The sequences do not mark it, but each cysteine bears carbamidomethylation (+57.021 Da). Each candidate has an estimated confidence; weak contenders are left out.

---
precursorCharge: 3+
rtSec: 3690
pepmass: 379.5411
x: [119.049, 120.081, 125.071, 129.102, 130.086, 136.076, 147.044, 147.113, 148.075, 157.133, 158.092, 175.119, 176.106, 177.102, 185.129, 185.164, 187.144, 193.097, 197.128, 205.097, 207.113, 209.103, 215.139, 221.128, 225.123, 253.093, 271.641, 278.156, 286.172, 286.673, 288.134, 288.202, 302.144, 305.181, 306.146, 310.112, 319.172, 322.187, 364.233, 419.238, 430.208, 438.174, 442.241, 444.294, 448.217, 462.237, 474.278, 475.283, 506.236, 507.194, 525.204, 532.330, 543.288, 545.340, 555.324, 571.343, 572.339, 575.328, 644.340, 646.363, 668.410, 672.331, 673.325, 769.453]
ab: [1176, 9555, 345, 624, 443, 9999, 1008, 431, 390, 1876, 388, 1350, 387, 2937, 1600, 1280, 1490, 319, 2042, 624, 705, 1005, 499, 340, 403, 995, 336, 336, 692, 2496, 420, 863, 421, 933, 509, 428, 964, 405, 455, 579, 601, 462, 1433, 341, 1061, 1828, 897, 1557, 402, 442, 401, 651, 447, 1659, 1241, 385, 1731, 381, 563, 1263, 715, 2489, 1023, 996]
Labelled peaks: {"imm. F": 120.081, "y1-H2O": 129.102, "y1-NH3": 130.086, "imm. Y": 136.076, "y1": 147.113, "a2": 193.097, "int. GFT-H2O": 288.134, "y3": 305.181, "int. GFT": 306.146, "int. IHA": 322.187, "int. LIH": 364.233, "y4": 442.241, "y5": 555.324, "y6": 668.410, "y7": 769.453}
Best candidate: YGFTLIHASK
Match confidence: very strong, 99%
Modified residues: none | Calculated monoisotopic mass: 1135.6026 Da | Precursor error: -1.0 ppm | Backbone bonds with an ion: 6 of 9 | Protein: GCN5-related N-acetyltransferase (Rmet_0196, Q1LRZ4) | Protein positions: 111-120 | Neutral mass: 1135.601 Da | Order taken from the database: Y1-F3, A8-S9

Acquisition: Species: Cupriavidus metallidurans CH34. Conditions of this sample: medium: Tris-buffered mineral salt medium with sodium gluconate. The proteins had been digested by trypsin. Which instrument and fragmentation? Orbitrap Exploris 480 and HCD.